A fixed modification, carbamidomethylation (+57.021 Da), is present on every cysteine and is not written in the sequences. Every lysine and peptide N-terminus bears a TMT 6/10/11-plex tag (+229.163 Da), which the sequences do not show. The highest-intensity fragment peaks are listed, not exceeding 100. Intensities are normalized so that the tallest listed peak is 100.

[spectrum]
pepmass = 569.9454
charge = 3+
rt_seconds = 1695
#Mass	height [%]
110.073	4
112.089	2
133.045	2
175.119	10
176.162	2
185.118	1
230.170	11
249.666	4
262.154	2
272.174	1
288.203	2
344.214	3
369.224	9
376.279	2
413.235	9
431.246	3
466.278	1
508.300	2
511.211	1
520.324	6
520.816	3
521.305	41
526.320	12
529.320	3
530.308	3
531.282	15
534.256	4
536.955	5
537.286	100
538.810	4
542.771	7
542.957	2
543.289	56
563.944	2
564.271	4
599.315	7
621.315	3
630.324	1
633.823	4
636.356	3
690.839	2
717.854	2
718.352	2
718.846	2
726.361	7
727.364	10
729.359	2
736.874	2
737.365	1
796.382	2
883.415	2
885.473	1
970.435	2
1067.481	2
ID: NS[Phospho]LPSSCQRPPR
Reliability: secure
Modified residues: phosphorylation on S2
Molecular formula: C64[13C]4H116N22[15N]O24PS
Error: +1.0 ppm
Intensity explained: 50%
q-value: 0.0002
Source protein: Acetyl-CoA carboxylase 2 (Acacb, E9Q4Z2)
Protein positions: 80-91
Observed mass: 1706.814 Da
Stretches of unproven order: P4-R9
Peak identities: 133.045 imm C(cam), 175.119 y1, 185.118 y3 2+, 230.170 tag ion, 272.174 y2, 344.214 b1, 369.224 y3, 413.235 b2-H3PO4, 508.300 y4-NH3, 511.211 b2, 526.320 b3-H3PO4, 534.256 y9-NH3 2+, 537.286 precursor-H3PO4 3+, 542.771 y9 2+, 563.944 precursor-H2O 3+, 564.271 precursor-NH3 3+, 599.315 y10 2+, 621.315 b9-H3PO4 2+, 633.823 y11-H3PO4 2+, 636.356 y5-NH3, 796.382 y6-NH3, 883.415 y7-NH3

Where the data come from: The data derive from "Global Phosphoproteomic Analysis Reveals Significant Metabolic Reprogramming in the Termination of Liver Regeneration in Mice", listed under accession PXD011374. Biological source: Mus musculus. Sample details: material: liver; extract: phosphopeptides (IMAC enrichment). Proteolytic enzyme: trypsin. Which instrument and fragmentation? Q Exactive Plus and HCD.